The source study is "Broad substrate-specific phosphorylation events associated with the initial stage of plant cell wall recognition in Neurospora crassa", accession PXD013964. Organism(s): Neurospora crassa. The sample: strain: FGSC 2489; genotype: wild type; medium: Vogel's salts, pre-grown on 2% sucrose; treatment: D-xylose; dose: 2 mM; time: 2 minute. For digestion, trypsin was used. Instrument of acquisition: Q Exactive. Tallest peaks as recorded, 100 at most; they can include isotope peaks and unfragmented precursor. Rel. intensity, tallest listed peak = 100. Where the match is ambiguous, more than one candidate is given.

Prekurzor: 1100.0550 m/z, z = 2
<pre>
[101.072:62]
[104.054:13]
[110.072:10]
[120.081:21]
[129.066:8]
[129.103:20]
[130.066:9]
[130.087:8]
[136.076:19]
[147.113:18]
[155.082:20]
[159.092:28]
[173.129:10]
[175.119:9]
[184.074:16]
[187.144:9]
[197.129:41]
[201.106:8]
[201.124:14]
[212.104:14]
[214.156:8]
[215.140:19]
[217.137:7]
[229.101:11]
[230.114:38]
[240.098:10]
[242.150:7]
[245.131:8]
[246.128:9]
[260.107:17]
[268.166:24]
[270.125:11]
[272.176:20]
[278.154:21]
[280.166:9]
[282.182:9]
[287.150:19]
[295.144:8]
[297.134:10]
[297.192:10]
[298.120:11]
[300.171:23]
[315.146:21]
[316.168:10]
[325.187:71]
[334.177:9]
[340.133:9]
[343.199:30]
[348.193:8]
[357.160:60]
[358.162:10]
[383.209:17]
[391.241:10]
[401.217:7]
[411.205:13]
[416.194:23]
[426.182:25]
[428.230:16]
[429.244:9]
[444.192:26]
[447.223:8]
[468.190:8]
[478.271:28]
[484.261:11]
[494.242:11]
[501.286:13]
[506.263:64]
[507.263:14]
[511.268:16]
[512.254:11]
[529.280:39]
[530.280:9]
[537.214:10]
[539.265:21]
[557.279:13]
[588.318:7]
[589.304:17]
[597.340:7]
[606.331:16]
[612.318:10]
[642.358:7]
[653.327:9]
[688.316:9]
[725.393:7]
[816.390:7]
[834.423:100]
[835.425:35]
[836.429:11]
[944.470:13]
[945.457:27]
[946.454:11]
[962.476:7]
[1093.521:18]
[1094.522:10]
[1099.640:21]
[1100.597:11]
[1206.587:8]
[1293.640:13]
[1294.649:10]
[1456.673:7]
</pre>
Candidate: LTQWLTYSLMQPMQSIMK
ID confidence: 99%
Competing matches: none close
PTMs: none
Elemental formula: C99H159N23O27S3
Theoretical neutral mass: 2198.0938 Da
Precursor mass error: +0.8 ppm
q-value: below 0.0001
Protein match: DUF1688-domain-containing protein (NCU01240, V5IMX0)
Residues: 389-406
Taxon: Neurospora crassa
Precursor neutral mass: 2198.095 Da
Stretches of unproven order: L1-T2, T6-Y7, S8-L9, P12-M13
Fragment ions: 834.423 is y7, 325.187 is b3-H2O, 101.072 is Q immonium, 357.160 is int(MQP), 197.129 is b2-H2O, 529.280 is b4, 835.425 is y7 13C, 343.199 is b3, 478.271 is y4, 159.092 is W immonium, 945.457 is y8-NH3, 444.192 is int(PMQS), 416.194 is int(TQW), 278.154 is y2, 129.103 is y1-H2O, 215.140 is b2, 136.076 is Y immonium, 1093.521 is y9, 147.113 is y1, 383.209 is int(WLT-H2O), 589.304 is y5-NH3, 511.268 is b4-H2O, 428.230 is int(QWL), 606.331 is y5, 1293.640 is y11, 104.054 is M immonium, 944.470 is y8-H2O, 501.286 is a4, 557.279 is int(PMQSI), 836.429 is y7 13C2, 946.454 is y8-NH3 13C, 512.254 is b4-NH3, 1094.522 is y9 13C, 1294.649 is y11 13C, 358.162 is int(MQP) 13C, 391.241 is y3, 530.280 is b4 13C, 187.144 is a2, 688.316 is int(PMQSIM), 130.087 is y1-NH3, 401.217 is int(WLT), 962.476 is y8, 725.393 is b6-H2O, 588.318 is y5-H2O, 642.358 is b5